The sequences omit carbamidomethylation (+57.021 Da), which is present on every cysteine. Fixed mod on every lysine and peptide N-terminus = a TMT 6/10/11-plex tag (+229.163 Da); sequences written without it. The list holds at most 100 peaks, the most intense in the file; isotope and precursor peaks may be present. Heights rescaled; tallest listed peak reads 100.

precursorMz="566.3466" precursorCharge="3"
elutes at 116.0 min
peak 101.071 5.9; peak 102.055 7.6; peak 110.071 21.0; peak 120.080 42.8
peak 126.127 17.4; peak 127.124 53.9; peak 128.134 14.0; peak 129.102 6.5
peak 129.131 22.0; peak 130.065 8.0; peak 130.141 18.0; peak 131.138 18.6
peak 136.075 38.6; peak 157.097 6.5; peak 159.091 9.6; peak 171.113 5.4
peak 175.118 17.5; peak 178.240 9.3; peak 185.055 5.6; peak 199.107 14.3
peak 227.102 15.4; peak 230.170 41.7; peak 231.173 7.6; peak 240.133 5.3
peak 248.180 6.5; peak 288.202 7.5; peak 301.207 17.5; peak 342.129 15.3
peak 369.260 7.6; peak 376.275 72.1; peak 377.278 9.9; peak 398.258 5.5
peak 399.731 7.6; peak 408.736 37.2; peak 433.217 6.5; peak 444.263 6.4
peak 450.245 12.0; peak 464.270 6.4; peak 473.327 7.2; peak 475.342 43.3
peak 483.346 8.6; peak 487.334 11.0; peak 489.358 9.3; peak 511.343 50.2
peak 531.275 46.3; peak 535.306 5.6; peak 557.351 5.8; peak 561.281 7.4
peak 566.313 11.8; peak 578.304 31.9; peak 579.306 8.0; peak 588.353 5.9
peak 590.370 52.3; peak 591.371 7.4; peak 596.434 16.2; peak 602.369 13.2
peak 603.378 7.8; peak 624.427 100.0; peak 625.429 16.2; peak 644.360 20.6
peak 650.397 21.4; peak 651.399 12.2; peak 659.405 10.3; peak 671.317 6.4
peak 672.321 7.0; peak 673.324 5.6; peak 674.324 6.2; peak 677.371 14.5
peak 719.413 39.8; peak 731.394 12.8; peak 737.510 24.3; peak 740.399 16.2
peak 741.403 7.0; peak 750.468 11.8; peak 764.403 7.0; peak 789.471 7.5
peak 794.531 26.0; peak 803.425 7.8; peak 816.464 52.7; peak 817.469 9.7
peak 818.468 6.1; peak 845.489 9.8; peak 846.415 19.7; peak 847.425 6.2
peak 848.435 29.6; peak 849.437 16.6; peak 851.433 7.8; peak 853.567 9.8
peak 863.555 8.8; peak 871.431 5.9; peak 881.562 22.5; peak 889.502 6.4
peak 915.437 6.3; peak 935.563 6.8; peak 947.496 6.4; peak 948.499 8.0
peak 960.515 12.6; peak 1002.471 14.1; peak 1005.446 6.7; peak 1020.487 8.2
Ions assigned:
* 624.427 = b4
* 376.275 = y1
* 127.124 = reporter ion
* 816.464 = y5
* 590.370 = y3
* 511.343 = b3
* 475.342 = y2
* 230.170 = cleaved tag
* 719.413 = y4
* 408.736 = y5 2+
* 794.531 = b6
* 737.510 = b5
* 881.562 = b7
* 129.131 = reporter ion
* 131.138 = reporter ion
* 130.141 = reporter ion
* 301.207 = b1
* 126.127 = reporter ion
* 596.434 = a4
* 625.429 = b4 M+1
* 227.102 = int PE
* 342.129 = int PED
* 199.107 = int PE-CO
* 128.134 = reporter ion
* 960.515 = y7
* 377.278 = y1 M+1
* 853.567 = a7
* 817.469 = y5 M+1
* 863.555 = b7-H2O
* 483.346 = a3
* 399.731 = y5-H2O 2+
* 102.055 = imm. E
* 231.173 = cleaved tag M+1
* 591.371 = y3 M+1
* 818.468 = y5 M+2
* 398.258 = b2
* 171.113 = int LG
Interpretation: APIILGSPEDVK
Probability correct: 0.99
PTMs: only the fixed ones | Calculated monoisotopic mass: 1696.0177 Da | Mass error: +0.2 ppm | Measured neutral mass: 1696.018 Da | Order not shown by the fragments: none

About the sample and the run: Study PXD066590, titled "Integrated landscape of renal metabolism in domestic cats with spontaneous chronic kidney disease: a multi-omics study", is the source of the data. The biological material was derived from Felis catus. The sample: material: kidney cortex. Proteolysis was carried out with trypsin. The peptides were measured on Orbitrap Fusion Lumos.